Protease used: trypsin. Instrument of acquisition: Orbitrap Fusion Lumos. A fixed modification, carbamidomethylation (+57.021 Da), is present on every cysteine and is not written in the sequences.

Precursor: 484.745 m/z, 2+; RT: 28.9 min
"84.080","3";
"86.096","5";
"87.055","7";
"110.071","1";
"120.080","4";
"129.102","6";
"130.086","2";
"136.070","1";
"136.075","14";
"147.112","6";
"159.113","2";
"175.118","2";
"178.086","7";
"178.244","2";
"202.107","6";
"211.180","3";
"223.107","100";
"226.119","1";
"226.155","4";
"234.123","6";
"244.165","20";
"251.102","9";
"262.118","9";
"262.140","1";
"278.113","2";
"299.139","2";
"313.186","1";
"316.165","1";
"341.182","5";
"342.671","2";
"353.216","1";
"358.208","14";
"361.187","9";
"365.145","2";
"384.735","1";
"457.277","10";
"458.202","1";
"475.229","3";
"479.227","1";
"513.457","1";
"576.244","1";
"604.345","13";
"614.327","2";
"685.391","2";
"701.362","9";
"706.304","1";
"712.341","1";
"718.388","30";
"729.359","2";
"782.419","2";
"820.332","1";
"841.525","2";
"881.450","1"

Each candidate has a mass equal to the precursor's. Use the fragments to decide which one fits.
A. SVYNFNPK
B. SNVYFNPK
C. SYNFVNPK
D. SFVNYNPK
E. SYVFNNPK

Answer: C

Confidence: 99%
Peaks accounted for: {"K-NH3 immonium": 84.080, "N immonium": 87.055, "F immonium": 120.080, "y1-H2O": 129.102, "y1-NH3": 130.086, "Y immonium": 136.075, "y1": 147.112, "a2": 223.107, "y2-H2O": 226.155, "int(NF-CO)": 234.123, "y2": 244.165, "b2": 251.102, "int(NF)": 262.118, "int(YN)": 278.113, "y3-NH3": 341.182, "y3": 358.208, "int(NFV)": 361.187, "b3": 365.145, "y4": 457.277, "int(NFVN)": 475.229, "y5": 604.345, "y6-NH3": 701.362, "y6": 718.388, "y7": 881.450}